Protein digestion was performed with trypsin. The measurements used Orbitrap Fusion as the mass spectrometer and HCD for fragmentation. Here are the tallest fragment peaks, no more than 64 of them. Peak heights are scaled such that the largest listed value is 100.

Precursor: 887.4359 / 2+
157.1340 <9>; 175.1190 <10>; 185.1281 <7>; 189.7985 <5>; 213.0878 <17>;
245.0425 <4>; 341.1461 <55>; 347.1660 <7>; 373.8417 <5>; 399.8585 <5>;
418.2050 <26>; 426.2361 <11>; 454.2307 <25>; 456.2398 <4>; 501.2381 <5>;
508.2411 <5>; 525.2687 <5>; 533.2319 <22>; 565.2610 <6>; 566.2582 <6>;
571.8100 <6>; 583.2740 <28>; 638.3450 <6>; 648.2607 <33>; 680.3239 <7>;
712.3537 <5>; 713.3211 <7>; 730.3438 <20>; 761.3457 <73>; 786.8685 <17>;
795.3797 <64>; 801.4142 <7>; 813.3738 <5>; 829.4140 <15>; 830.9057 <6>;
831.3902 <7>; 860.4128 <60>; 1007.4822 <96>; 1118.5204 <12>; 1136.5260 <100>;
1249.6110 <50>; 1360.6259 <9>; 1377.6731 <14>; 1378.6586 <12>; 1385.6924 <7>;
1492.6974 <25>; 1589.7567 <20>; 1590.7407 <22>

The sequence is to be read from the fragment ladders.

Precursor m/z 887.4359 at 2+ works out to 1772.857 Da neutral mass.

y ions in order from the C-terminus, measured from water plus a proton (19.018):
y1 175.1190: +156.1012 = R
y3 347.1660: +172.0470 = possibly D + G (order not shown)
y4 418.2050: +71.0390 = A
y5 533.2319: +115.0269 = D
y6 648.2607: +115.0288 = D
y7 761.3457: +113.0850 = L/I
y8 860.4128: +99.0671 = V
y9 1007.4822: +147.0694 = F
y10 1136.5260: +129.0438 = perhaps E
y11 1249.6110: +113.0850 = L/I
y12 1377.6731: +128.0621 = Q
y13 1492.6974: +115.0243 = D
y14 1589.7567: +97.0593 = P
Step from the final y ion to the whole peptide (MH+): 184.11 = possibly A + L/I (order not shown)

b series | from N-terminus | start H+ (1.007):
b2 185.1281: +184.1208 = possibly A + L/I (order not shown)
b 525.2687: +340.1406 = an open gap
b 638.3450: +113.0763 = L/I

So far the sequence reads <184.1208>PDQL<129.0438>FVLDDA<172.0470>R, with masses in place of the unread parts. I and L are not distinguished.

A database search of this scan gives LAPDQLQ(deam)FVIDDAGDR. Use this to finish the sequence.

- LA: calculated 184.121, observed 184.1208
- Q(deam): calculated 129.043, observed 129.0438
- GD: calculated 172.048, observed 172.0470
Its calculated mass is 1772.858 Da, and the precursor gives 1772.857.

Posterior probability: 99%
Fragment matches:
- y1, 175.12
- y3, 347.17
- y4, 418.21
- y5, 533.23
- y6, 648.26
- y7, 761.35
- y8, 860.41
- y9, 1007.48
- y10, 1136.53
- y11, 1249.61
- y12, 1377.67
- y13, 1492.70
- y14, 1589.76
- y14 2+, 795.38
- y15 2+, 830.91
- b2, 185.13
- b5, 525.27
- b6, 638.35
- y10-H2O, 1118.52
- y14-NH3 2+, 786.87
- b5-NH3, 508.24
- a2, 157.13
- internal PD, 213.09
- internal PDQ, 341.15
- internal PDQL, 454.23
- internal PDQLQ(deam), 583.27
- internal PDQLQ(deam)F, 730.34